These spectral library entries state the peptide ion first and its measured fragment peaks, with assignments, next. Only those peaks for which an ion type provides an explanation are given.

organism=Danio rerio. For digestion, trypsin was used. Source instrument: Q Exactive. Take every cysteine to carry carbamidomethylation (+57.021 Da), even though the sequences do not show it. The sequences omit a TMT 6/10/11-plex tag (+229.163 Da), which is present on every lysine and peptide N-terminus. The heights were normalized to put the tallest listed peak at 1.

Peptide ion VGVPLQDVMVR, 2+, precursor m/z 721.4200
101.072 = 0.069 <Imm-Q>
158.093 = 0.051 <y1-17>
175.119 = 0.378 <y1>
230.170 = 1.000 <whole tag>
231.115 = 0.053 <int VM>
257.161 = 0.063 <y2-17>
301.243 = 0.096 <a1>
329.239 = 0.232 <b1>
339.204 = 0.087 <int PLQ>
386.260 = 0.421 <b2>
454.231 = 0.196 <int PLQD>
457.333 = 0.161 <a3>
485.330 = 0.441 <b3>
504.296 = 0.389 <y4>
553.298 = 0.063 <int PLQDV>
938.553 = 0.166 <b7>
957.517 = 0.243 <y8>
1113.606 = 0.159 <y10>
Estimated confidence: 99%

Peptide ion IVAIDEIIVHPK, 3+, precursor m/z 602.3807
102.055 = 0.157 <Imm-E>
110.072 = 0.597 <Imm-H>
230.170 = 0.523 <whole tag>
376.277 = 0.163 <y1>
442.323 = 0.164 <b2>
473.329 = 1.000 <y2>
513.361 = 0.253 <b3>
741.471 = 0.685 <b5>
870.511 = 0.476 <b6>
983.601 = 0.168 <b7>
Estimated confidence: 99%